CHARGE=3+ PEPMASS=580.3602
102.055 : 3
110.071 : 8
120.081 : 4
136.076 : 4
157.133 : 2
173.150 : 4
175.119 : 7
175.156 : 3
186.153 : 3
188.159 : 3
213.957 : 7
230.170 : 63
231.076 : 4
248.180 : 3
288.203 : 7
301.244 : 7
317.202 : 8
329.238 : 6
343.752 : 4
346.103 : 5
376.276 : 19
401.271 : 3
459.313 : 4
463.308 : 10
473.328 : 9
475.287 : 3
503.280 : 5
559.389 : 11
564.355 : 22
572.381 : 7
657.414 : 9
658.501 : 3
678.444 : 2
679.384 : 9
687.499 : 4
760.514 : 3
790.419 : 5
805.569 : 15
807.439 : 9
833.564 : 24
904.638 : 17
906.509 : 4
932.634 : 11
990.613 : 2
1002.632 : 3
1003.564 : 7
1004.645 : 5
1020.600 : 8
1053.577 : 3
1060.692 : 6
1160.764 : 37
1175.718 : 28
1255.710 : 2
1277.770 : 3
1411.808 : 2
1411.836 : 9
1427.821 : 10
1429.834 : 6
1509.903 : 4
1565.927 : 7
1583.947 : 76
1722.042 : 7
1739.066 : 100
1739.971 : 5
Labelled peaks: y1 +K[+229.1629] (376.276), y2 +S (463.308), y3 +T (564.355), y4 +D (679.384), y5 +Q (807.439), y6 +V (906.509), y7 +F (1053.577), b1 +[+229.1629]-V (329.238), b2++ +K[+229.1629] (343.752), b3 +F (833.564), b4 +V (932.634), b5 +Q (1060.692), b6 +D (1175.718), y5-NH3 (790.419), a1 (301.244), a2 (658.501), a3 (805.569), a4 (904.638), parent (1739.066), imm F (120.081), intact tag (230.170)
Candidate: [+229.1629]-VK[+229.1629]FVQDTSK[+229.1629] [secure]
Precursor error: -0.6 ppm; Explained intensity: 53%; Cleavages seen: 8 of 8; Precursor neutral mass: 1738.059 Da; Order not shown by the fragments: none

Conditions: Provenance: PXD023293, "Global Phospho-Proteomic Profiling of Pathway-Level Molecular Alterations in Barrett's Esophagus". The sample material stems from Homo sapiens. The sample: material: esophageal biopsy; multiplexed: Barrett's esophagus, paired adjacent normal and non-Barrett's control biopsies. Proteolytic enzyme: trypsin. Instrument for these spectra: Q Exactive HF-X. Peaks come from MaxQuant's processed lists, in which most multiply charged fragments are given as 1+.